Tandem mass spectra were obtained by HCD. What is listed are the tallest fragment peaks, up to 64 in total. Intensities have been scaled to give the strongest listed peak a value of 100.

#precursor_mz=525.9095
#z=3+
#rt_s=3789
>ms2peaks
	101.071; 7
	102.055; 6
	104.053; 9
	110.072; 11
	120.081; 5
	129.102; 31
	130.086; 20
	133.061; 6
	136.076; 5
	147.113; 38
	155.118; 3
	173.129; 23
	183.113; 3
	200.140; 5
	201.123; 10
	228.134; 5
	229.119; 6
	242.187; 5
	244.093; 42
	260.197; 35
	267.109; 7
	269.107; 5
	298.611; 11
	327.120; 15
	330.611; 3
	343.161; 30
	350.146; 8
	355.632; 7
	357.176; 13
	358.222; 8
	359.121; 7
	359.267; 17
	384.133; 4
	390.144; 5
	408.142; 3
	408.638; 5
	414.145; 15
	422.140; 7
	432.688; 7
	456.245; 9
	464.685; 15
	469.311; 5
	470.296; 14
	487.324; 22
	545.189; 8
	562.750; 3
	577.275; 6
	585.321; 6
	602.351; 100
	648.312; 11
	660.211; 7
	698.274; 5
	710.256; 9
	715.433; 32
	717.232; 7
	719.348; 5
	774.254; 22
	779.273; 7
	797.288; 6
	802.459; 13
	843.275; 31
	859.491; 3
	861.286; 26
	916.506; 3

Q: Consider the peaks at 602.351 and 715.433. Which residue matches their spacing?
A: Delta = 113.082; match: leucine or isoleucine (L/I) (residue mass 113.084).

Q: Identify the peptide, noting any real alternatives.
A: M(+15.99)EHMDGGSLDQVLK (probable, 95%)

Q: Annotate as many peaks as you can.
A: 101.071 (immonium Q), 102.055 (immonium E), 104.053 (immonium M), 110.072 (immonium H), 129.102 (y1-H2O), 130.086 (y1-NH3), 147.113 (y1), 173.129 (internal-SL-CO), 183.113 (internal-SL-H2O), 200.140 (internal-QV-CO), 201.123 (internal-SL), 228.134 (internal-QV), 229.119 (internal-LD), 242.187 (y2-H2O), 244.093 (internal-DQ), 260.197 (y2), 267.109 (internal-EH), 269.107 (internal-HM), 330.611 (b5++), 343.161 (internal-DQV), 350.146 (b3-CH4SO), 357.176 (internal-LDQ), 358.222 (y6++), 359.121 (b6++), 359.267 (y3), 384.133 (internal-HMD), 414.145 (b3), 422.140 (b8-H2O++), 456.245 (internal-LDQV), 469.311 (y4-H2O), 470.296 (y4-NH3), 487.324 (y4), 545.189 (b4), 585.321 (y5-NH3), 602.351 (y5), 660.211 (b5), 710.256 (b7-CH4SO), 715.433 (y6), 717.232 (b6), 774.254 (b7), 797.288 (b8-CH4SO), 802.459 (y7), 843.275 (b8-H2O), 859.491 (y8), 861.286 (b8), 916.506 (y9)

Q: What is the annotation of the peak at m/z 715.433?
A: The identity of the m/z 715.433 peak is y6: the last 6 residues (LDQVLK), charge 1+.

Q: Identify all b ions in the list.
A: b3, b4, b5, b6, b7 and b8.

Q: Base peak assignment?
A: At m/z 602.351 the ion is y5, which denotes the last 5 residues (DQVLK), charge 1+.